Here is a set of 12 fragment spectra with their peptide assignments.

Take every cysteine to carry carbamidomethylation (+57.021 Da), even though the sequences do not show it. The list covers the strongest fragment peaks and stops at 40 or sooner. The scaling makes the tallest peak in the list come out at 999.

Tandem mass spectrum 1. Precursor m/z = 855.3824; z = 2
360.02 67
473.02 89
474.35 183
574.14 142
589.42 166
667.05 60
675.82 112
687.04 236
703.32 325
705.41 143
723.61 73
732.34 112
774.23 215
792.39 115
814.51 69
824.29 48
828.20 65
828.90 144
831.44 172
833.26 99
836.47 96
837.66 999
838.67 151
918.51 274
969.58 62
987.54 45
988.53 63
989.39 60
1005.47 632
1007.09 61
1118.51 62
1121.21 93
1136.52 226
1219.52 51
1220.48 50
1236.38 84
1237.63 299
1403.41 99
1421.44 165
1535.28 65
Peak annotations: 1005.47 = y9, 703.32 = y6, 1237.63 = y11, 918.51 = y8, 1136.52 = y10, 774.23 = b7-H2O, 474.35 = y4, 831.44 = y7, 589.42 = y5, 1421.44 = b13, 705.41 = b6, 574.14 = b5, 792.39 = b7, 732.34 = y13 2+, 675.82 = y12 2+, 473.02 = b4, 1236.38 = b11, 723.61 = y13-H2O 2+, 814.51 = y7-NH3, 360.02 = b3, 988.53 = y9-NH3, 1118.51 = y10-H2O, 667.05 = y12-H2O 2+, 987.54 = y9-H2O
Suggested sequence: DMLLTMSSQNDGQNR
Estimated confidence: 99%
Alternative assignments: n/a
Calculated monoisotopic mass: 1708.7509 Da
Share of listed intensity explained: 62%
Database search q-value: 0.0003
Species: Oryza sativa

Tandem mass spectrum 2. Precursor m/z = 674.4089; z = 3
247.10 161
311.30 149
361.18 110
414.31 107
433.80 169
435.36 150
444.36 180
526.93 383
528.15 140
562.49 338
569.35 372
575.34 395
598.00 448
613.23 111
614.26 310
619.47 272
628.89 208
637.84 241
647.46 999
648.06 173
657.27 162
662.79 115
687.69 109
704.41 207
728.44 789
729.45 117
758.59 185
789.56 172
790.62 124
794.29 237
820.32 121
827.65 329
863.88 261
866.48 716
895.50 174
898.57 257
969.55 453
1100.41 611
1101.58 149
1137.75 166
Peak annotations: 647.46 = b13 2+, 728.44 = y7, 866.48 = b8-H2O, 969.55 = y10, 598.00 = b12 2+, 575.34 = y17 3+, 526.93 = b10 2+ or b16 3+, 569.35 = y12 2+, 562.49 = b11 2+, 827.65 = y8, 614.26 = y6, 619.47 = b6, 898.57 = y9, 637.84 = y13 2+, 794.29 = y16 2+, 704.41 = b14 2+, 758.59 = y15 2+, 444.36 = y4, 895.50 = b18 2+, 789.56 = b16 2+, 1137.75 = y12, 435.36 = b4, 613.23 = y18 3+, 414.31 = y8 2+
Suggested sequence: LALHALKHPAAAVNGLLVGR
Estimated confidence: 99%
Alternative assignments: n/a
Calculated monoisotopic mass: 2020.2058 Da
Share of listed intensity explained: 74%
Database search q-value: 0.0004
Species: Oryza sativa

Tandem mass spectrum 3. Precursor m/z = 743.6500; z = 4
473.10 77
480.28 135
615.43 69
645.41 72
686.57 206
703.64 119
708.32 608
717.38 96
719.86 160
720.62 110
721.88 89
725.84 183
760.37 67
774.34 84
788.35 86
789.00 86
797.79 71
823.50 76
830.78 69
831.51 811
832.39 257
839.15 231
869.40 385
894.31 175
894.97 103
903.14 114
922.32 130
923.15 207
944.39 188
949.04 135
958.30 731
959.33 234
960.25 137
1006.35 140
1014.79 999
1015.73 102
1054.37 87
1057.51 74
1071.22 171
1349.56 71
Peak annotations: 1014.79 = b19 2+, 831.51 = y8, 958.30 = b18 2+, 869.40 = y24 3+, 832.39 = y8 iso1, 839.15 = y16 2+, 944.39 = y9, 1071.22 = b20 2+, 719.86 = y14 2+, 949.04 = b18-H2O 2+, 480.28 = b5, 922.32 = b17 2+, 903.14 = y17 2+, 717.38 = y20 3+, 1054.37 = b10, 788.35 = y15 2+, 774.34 = y7, 473.10 = y9 2+, 823.50 = b8, 1057.51 = y10, 645.41 = y6, 1349.56 = b26 2+, 797.79 = y22 3+, 615.43 = b17 3+, 760.37 = y21 3+
Suggested sequence: AASHITLECALQTHPNVALIGEEVAAKK
Estimated confidence: 99%
Alternative assignments: n/a
Calculated monoisotopic mass: 2970.5597 Da
Share of listed intensity explained: 68%
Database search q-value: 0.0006
Species: Oryza sativa

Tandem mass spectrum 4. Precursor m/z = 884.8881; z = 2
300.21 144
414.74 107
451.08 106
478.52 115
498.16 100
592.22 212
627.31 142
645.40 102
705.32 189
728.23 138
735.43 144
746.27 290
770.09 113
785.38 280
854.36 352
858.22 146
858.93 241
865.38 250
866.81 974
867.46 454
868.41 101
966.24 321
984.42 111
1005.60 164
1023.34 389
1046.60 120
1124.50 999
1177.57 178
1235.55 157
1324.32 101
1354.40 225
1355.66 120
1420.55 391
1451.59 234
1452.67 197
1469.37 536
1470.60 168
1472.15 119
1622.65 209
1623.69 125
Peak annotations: 1124.50 = y10, 1420.55 = b12, 1023.34 = y9, 966.24 = y8, 746.27 = b6, 785.38 = b7-H2O, 865.38 = y7, 1451.59 = y13-H2O, 1354.40 = y12, 592.22 = y5, 1622.65 = b14, 1452.67 = y13-H2O iso1, 705.32 = y6, 1177.57 = b10, 1235.55 = y11-H2O, 735.43 = y13 2+, 300.21 = b2, 627.31 = b5-H2O or y11 2+, 728.23 = b6-H2O, 1623.69 = b14 iso1, 645.40 = b5, 498.16 = b4-H2O
Suggested sequence: IWDTETGTCLNESDK
Estimated confidence: 99%
Alternative assignments: n/a
Calculated monoisotopic mass: 1767.7621 Da
Share of listed intensity explained: 57%
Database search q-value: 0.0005
Species: Oryza sativa

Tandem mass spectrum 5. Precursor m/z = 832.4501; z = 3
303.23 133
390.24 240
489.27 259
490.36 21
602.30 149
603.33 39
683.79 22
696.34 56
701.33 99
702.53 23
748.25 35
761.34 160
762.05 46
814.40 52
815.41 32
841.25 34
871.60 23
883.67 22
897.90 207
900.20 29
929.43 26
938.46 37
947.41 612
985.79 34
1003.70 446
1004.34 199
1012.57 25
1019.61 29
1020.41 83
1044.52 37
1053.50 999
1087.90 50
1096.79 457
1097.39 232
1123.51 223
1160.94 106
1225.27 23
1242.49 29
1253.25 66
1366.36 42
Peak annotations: 1053.50 = b21 2+, 947.41 = b19 2+, 1096.79 = b22 2+, 1003.70 = b20 2+, 489.27 = y5, 390.24 = y4, 1123.51 = b23-H2O 2+, 897.90 = b18 2+, 602.30 = y6, 303.23 = y3, 1160.94 = b24 2+, 701.33 = y7, 1020.41 = y21 2+, 696.34 = b7, 814.40 = y8, 603.33 = y6 iso1, 938.46 = b19-H2O 2+, 1044.52 = b21-H2O 2+, 748.25 = b15 2+, 841.25 = b17 2+, 815.41 = y8 iso1, 1242.49 = y12, 929.43 = y9, 683.79 = b14 2+, 490.36 = y5 iso1
Suggested sequence: LTLEPAAGGEQSVIEADIVLVSAGR
Estimated confidence: 99%
Alternative assignments: n/a
Calculated monoisotopic mass: 2494.3279 Da
Share of listed intensity explained: 82%
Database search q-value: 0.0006
Species: Oryza sativa

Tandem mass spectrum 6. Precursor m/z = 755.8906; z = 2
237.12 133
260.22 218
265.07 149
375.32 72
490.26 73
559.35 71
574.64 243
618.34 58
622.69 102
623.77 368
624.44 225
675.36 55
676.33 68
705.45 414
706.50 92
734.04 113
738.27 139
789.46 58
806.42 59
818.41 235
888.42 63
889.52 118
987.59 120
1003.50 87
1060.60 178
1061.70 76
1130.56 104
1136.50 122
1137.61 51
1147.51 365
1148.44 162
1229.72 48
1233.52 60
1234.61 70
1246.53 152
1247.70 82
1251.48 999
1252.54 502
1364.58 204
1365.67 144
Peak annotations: 1251.48 = b12, 1252.54 = b12 iso1, 705.45 = y6 or y13 2+, 623.77 = y12 2+, 1147.51 = y11, 574.64 = y11 2+, 818.41 = y7, 260.22 = y2, 1364.58 = b13, 1060.60 = y10, 1148.44 = y11 iso1, 1246.53 = y12, 265.07 = b2, 1365.67 = b13 iso1, 237.12 = a2, 1136.50 = b11, 889.52 = y8, 1130.56 = y11-NH3, 1003.50 = y9, 1247.70 = y12 iso1, 1061.70 = y10 iso1, 375.32 = y3, 1234.61 = b12-NH3, 676.33 = b7-NH3, 1233.52 = b12-H2O, 806.42 = b8, 789.46 = b8-NH3, 618.34 = y5, 675.36 = b7-H2O, 1137.61 = b11 iso1, 1229.72 = y12-NH3
Suggested sequence: TYVSGNAISKDDIK
Estimated confidence: 99%
Alternative assignments: n/a
Calculated monoisotopic mass: 1509.7675 Da
Share of listed intensity explained: 85%
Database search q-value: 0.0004

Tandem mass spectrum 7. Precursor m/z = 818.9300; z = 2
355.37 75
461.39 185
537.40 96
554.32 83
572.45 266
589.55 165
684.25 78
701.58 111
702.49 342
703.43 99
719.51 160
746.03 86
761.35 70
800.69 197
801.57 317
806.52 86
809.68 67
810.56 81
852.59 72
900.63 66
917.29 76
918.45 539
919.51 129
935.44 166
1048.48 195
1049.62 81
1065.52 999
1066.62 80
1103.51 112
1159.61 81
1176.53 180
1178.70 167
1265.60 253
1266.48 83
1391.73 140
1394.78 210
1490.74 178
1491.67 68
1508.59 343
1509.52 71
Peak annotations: 1065.52 = y9, 918.45 = y8, 1508.59 = y13, 702.49 = y6, 572.45 = b5, 1265.60 = y11, 1394.78 = y12, 1048.48 = b9, 461.39 = y4, 1176.53 = b10, 1490.74 = b13, 1178.70 = y10, 935.44 = b8, 589.55 = y5, 719.51 = b6, 1391.73 = b12, 919.51 = y8 iso1, 701.58 = b6-H2O, 703.43 = y6 iso1, 746.03 = b13 2+ or y13-H2O 2+, 806.52 = b7, 554.32 = b5-H2O, 1266.48 = y11 iso1, 1159.61 = b10-NH3, 1049.62 = b9 iso1, 1066.62 = y9 iso1, 684.25 = y6-H2O, 917.29 = b8-H2O, 355.37 = b3-NH3, 1509.52 = y13 iso1, 1491.67 = b13 iso1, 900.63 = y8-H2O
Suggested sequence: KNESIFSEIQSQVK
Estimated confidence: 99%
Alternative assignments: n/a
Calculated monoisotopic mass: 1635.8468 Da
Share of listed intensity explained: 85%
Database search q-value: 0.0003
Species: Oryza sativa

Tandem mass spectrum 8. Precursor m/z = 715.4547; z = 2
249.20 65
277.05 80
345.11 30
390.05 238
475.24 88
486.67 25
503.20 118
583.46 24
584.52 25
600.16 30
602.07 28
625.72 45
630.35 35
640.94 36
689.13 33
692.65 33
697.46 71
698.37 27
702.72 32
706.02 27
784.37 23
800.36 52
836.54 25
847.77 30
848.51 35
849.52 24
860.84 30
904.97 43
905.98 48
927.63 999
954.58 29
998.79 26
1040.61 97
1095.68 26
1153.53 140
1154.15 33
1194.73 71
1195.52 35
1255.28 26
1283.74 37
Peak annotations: 927.63 = y9, 390.05 = b3, 1153.53 = y11, 503.20 = b4, 1040.61 = y10, 475.24 = a4, 277.05 = b2, 249.20 = a2, 800.36 = b7, 1283.74 = b12, 630.35 = y6, 600.16 = b5
Suggested sequence: YILLPSLGTLLVK
Estimated confidence: 99%
Alternative assignments: n/a
Calculated monoisotopic mass: 1428.8956 Da
Share of listed intensity explained: 68%
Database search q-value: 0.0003

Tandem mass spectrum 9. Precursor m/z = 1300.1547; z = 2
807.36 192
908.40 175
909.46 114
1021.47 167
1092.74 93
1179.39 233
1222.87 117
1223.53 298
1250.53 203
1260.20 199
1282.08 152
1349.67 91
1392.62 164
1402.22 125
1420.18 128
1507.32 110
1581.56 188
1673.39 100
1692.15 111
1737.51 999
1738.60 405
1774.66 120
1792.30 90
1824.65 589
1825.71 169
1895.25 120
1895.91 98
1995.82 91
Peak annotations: 1737.51 = y17, 1824.65 = y18, 1738.60 = y17 iso1, 1179.39 = y11, 1250.53 = y12, 807.36 = y7, 908.40 = y8, 1825.71 = y18 iso1, 1021.47 = y9, 1392.62 = y14, 1774.66 = b18-H2O, 909.46 = y8 iso1, 1895.91 = y19, 1092.74 = y10, 1995.82 = b20-NH3, 1349.67 = b13
Suggested sequence: EGQIYLASPFTAAASALTGYVTDPR
Estimated confidence: 90%
Alternative assignments: n/a
Calculated monoisotopic mass: 2598.2966 Da
Share of listed intensity explained: 69%
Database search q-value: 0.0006
Species: Oryza sativa

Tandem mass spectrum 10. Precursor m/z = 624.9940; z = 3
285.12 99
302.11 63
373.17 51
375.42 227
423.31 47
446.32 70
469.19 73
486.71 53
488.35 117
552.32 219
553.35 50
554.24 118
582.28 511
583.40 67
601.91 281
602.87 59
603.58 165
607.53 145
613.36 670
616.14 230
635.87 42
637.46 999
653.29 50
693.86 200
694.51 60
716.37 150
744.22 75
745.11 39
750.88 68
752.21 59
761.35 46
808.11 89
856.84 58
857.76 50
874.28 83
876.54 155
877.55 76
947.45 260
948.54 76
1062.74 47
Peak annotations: 637.46 = y12 2+, 582.28 = y16 3+ or b5-H2O, 601.91 = y11 2+, 552.32 = y10 2+, 693.86 = y13 2+, 716.37 = y6-NH3, 285.12 = y2-H2O, 808.11 = y15 2+, 469.19 = b4-H2O, 446.32 = y8 2+, 750.88 = y14 2+, 486.71 = y9-H2O 2+, 373.17 = b3, 653.29 = b6-H2O
Suggested sequence: EENNIAVIVGTVTDDKR
Estimated confidence: 90%
Alternative assignments: n/a
Calculated monoisotopic mass: 1871.9589 Da
Share of listed intensity explained: 49%
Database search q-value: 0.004
Species: Oryza sativa

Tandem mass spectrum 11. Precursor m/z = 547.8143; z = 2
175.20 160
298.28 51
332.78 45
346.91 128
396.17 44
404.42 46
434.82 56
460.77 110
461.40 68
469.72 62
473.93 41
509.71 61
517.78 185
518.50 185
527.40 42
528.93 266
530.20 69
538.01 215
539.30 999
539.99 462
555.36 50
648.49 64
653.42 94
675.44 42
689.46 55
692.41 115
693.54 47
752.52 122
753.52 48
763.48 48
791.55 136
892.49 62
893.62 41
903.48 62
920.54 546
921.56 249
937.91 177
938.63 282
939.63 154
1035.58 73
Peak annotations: 539.30 = p-H2O 2+, 920.54 = b7, 938.63 = y7, 175.20 = y1, 939.63 = y7 iso1, 791.55 = b6, 346.91 = b5 2+, 752.52 = y6, 692.41 = b5, 460.77 = b7 2+ or y7-H2O 2+, 653.42 = y5, 892.49 = a7, 903.48 = b7-NH3, 555.36 = b4, 753.52 = y6 iso1, 763.48 = a6, 693.54 = b5 iso1, 527.40 = a4, 675.44 = b5-NH3
Suggested sequence: RWVIHVER
Estimated confidence: 99%
Alternative assignments: n/a
Calculated monoisotopic mass: 1093.6145 Da
Share of listed intensity explained: 56%
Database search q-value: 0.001

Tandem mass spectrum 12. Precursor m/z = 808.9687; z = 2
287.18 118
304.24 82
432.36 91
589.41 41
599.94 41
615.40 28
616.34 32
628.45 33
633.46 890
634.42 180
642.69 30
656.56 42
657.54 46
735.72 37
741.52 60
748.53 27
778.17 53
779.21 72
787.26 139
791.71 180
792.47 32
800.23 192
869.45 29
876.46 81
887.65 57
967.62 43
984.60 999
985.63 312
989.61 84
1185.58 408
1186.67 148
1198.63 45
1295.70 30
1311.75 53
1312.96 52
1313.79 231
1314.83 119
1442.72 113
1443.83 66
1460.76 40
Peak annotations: 984.60 = b9, 633.46 = y5, 1185.58 = y11, 985.63 = b9 iso1, 1313.79 = y12, 800.23 = p-H2O 2+, 634.42 = y5 iso1, 1186.67 = y11 iso1, 1314.83 = y12 iso1, 287.18 = b2-NH3, 1442.72 = b13, 432.36 = b3, 989.61 = y9, 304.24 = b2, 876.46 = y8, 1443.83 = b13 iso1, 741.52 = b6, 1311.75 = b12, 657.54 = y12 2+, 1198.63 = b11, 967.62 = b9-NH3, 656.56 = b12 2+, 599.94 = b11 2+, 735.72 = y13 2+, 628.45 = b5, 616.34 = y5-NH3, 1295.70 = y12-H2O, 869.45 = b8, 615.40 = y5-H2O, 748.53 = y6
Suggested sequence: FRKPVIAGDTLIMR
Estimated confidence: 99%
Alternative assignments: n/a
Calculated monoisotopic mass: 1615.9232 Da
Share of listed intensity explained: 87%
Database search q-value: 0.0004

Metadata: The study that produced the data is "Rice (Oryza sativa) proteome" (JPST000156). Material from Oryza sativa was analysed. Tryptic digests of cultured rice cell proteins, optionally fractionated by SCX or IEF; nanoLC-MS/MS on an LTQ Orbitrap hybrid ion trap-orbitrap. Cleaved with trypsin. Source instrument: LTQ Orbitrap. Fragment m/z values are accurate only to about 0.5.